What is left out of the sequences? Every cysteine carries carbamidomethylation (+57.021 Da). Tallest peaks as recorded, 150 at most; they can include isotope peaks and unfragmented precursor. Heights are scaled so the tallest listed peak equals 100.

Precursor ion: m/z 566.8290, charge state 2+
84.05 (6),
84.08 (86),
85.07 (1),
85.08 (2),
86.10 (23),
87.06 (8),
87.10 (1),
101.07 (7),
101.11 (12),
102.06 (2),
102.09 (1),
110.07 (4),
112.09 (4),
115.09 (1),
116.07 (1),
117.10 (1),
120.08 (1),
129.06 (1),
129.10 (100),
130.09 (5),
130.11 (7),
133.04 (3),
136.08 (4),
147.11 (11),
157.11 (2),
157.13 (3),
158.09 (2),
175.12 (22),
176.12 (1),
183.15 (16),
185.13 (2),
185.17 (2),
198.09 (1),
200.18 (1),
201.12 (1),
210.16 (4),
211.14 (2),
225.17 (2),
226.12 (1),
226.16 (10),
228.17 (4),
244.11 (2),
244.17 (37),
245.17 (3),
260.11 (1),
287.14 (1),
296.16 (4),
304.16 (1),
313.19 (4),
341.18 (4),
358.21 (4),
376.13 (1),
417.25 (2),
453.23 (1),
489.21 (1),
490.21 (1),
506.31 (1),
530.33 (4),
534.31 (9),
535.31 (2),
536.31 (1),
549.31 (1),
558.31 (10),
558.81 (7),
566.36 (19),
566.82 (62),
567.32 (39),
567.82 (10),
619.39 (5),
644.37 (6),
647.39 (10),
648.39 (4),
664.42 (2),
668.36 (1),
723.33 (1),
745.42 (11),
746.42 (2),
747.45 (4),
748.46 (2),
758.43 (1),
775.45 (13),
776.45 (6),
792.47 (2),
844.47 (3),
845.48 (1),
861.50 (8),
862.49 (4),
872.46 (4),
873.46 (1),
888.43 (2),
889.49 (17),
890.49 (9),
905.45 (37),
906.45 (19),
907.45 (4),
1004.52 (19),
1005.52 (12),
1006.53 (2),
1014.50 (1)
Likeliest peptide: RITYLQNPK - 99%
Mods: none
Elemental formula: C51H85N15O14
Calculated mass: 1131.6400 Da
Precursor mass error: +3.0 ppm
Bond coverage: 5 of 8
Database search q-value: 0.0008
From protein: Alpha-(1,6)-fucosyltransferase (Fut8, Q9WTS2)
Measured neutral mass: 1131.643 Da
Order taken from the database: R1-Y4
Identified fragments: 84.05 = imm(Q-NH3); 84.08 = imm(K-NH3); 85.08 = imm(K-NH3) 13C; 86.10 = imm(L/I); 87.06 = imm(N); 87.10 = imm(L/I) 13C; 101.07 = imm(Q); 101.11 = imm(K); 112.09 = imm(R-NH3); 129.10 = y1-H2O; 130.09 = y1-NH3; 130.11 = y1-H2O 13C; 136.08 = imm(Y); 147.11 = y1; 226.16 = y2-H2O; 244.17 = y2; 245.17 = y2 13C; 341.18 = y3-NH3; 358.21 = y3; 506.31 = a4; 534.31 = b4; 535.31 = b4 13C; 619.39 = a5; 647.39 = b5; 648.39 = b5 13C; 747.45 = a6; 748.46 = a6 13C; 758.43 = b6-NH3; 775.45 = b6; 776.45 = b6 13C; 861.50 = a7; 862.49 = a7 13C; 872.46 = b7-NH3; 873.46 = b7-NH3 13C; 889.49 = b7; 890.49 = b7 13C

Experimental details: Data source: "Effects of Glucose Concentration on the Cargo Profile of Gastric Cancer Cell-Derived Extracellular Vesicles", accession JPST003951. The sample analysed here came from Mus musculus. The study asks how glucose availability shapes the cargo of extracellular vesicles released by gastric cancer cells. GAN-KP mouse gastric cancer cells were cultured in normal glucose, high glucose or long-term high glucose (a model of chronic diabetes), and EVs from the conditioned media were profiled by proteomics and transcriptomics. Sample details: strain: GAN-KP gastric cancer cells; material: extracellular vesicles from conditioned medium. Digestion: trypsin. For these measurements the instrument was Q Exactive.